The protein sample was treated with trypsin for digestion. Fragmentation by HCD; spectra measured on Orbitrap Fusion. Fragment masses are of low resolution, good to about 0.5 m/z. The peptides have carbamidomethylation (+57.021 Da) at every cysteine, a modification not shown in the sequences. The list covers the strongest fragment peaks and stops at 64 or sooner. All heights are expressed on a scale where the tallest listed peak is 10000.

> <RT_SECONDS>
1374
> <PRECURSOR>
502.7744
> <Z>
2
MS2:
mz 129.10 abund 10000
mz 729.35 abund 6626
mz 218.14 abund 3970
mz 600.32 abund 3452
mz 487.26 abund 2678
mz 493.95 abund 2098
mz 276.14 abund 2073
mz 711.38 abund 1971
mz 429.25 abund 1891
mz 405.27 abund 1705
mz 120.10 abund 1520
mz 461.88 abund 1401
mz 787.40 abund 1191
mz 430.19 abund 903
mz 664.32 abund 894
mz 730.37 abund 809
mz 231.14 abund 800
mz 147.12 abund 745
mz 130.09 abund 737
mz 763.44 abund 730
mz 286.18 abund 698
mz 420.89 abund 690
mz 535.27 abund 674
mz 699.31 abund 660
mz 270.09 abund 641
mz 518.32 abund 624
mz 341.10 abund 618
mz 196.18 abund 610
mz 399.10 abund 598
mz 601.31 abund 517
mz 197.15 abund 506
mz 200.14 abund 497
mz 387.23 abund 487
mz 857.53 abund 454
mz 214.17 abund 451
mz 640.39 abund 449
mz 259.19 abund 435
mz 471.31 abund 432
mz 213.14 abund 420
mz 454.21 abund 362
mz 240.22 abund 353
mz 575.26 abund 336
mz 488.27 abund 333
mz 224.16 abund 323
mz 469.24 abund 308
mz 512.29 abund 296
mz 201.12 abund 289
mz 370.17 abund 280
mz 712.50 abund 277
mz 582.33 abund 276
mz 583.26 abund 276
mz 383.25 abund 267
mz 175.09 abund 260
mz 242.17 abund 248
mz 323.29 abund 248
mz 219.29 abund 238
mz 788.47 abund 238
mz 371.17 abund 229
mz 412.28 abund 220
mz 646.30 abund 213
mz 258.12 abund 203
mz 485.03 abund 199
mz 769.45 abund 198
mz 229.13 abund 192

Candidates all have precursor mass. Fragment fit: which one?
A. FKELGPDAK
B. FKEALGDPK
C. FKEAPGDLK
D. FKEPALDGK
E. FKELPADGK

Best fit: A
b and y ion matches: 14 for A, 10 for B, 8 for C, 8 for D and 11 for E.

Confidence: very high
Fragment matches: y1-H2O+ = 129.10, y1+ = 147.12, y2-H2O+ = 200.14, y2+ = 218.14, b2-H2O+ = 258.12, b2-NH3+ = 259.19, b2+ = 276.14, b3-H2O+ = 387.23, b3+ = 405.27, y4-H2O+ = 412.28, y8++ = 429.25, y4+ = 430.19, y5-H2O+ = 469.24, y5+ = 487.26, y5+ isotope = 488.27, parent-H2O++ = 493.95, b4+ = 518.32, b5+ = 575.26, y6-H2O+ = 582.33, y6+ = 600.32, y6+ isotope = 601.31, y7-H2O+ = 711.38, y7-H2O+ isotope = 712.50, y7+ = 729.35, y7+ isotope = 730.37, b7-H2O+ = 769.45, b7+ = 787.40, b7+ isotope = 788.47, y8+ = 857.53